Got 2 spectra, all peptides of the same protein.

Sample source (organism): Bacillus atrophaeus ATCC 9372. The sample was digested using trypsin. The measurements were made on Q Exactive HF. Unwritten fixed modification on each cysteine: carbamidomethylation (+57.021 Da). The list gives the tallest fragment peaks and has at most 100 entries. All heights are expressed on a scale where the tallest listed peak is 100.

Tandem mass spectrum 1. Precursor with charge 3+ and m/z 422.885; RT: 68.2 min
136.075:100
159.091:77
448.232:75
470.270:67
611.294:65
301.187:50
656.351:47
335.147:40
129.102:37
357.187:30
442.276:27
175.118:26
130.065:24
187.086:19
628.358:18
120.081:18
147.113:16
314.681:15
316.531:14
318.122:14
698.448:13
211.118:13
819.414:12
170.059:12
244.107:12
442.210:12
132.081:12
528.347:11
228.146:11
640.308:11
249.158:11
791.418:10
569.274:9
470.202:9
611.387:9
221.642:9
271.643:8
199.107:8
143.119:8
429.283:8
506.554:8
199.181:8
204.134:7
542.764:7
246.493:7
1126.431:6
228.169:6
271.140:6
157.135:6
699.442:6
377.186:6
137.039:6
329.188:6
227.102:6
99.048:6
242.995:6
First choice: AREIWYLCR
Posterior probability: 0.99
Runners-up: none in contention
Labelled peaks: 175.118: y1; 335.147: y2; 448.232: y3; 611.294: y4; 228.146: b2; 357.187: b3; 470.270: b4; 656.351: b5; 819.414: b6; 318.122: y2-NH3; 211.118: b2-NH3; 329.188: a3; 442.276: a4; 628.358: a5; 791.418: a6; 136.075: imm(Y); 159.091: imm(W)

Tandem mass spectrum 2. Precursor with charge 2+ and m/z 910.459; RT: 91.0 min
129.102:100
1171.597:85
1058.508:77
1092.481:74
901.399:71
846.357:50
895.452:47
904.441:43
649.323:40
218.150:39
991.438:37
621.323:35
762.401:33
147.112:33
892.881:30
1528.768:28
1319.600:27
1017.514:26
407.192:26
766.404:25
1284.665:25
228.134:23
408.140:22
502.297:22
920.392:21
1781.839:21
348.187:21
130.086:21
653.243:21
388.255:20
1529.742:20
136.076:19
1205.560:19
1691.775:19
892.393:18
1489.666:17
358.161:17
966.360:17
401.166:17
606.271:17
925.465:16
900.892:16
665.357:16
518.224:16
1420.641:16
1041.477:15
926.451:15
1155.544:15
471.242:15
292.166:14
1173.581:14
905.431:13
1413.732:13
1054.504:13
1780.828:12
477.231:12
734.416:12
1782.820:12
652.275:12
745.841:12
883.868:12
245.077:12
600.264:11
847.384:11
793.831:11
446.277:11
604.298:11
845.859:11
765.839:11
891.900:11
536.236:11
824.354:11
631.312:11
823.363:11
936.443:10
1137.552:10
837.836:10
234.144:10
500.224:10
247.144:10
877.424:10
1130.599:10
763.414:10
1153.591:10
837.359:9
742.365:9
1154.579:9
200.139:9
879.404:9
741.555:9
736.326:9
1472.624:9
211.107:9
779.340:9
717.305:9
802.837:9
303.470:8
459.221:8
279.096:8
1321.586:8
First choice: KYDEILYETYNGIAK
Posterior probability: 0.99
Runners-up: none in contention
Labelled peaks: 147.112: y1; 218.150: y2; 388.255: y4; 502.297: y5; 665.357: y6; 766.404: y7; 895.452: y8; 1058.508: y9; 1171.597: y10; 1284.665: y11; 1413.732: y12; 1528.768: y13; 292.166: b2; 407.192: b3; 536.236: b4; 649.323: b5; 762.401: b6; 925.465: b7; 1054.504: b8; 1155.544: b9; 1489.666: b12; 129.102: y1-H2O; 130.086: y1-NH3; 200.139: y2-H2O; 877.424: y8-H2O; 1041.477: y9-NH3; 1153.591: y10-H2O; 1154.579: y10-NH3; 518.224: b4-H2O; 631.312: b5-H2O; 1137.552: b9-H2O; 621.323: a5; 358.161: int. DEI; 408.140: int. YDE; 471.242: int. DEIL; 136.076: imm(Y)

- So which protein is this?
  1,4-dihydroxy-2-naphthoyl-CoA synthase (menB, A0ABN3ZE98).

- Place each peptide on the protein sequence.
  KYDEILYETYNGIAK (10-24), AREIWYLCR (167-175).

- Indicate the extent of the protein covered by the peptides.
  A total of 24 of 272 residues (9%).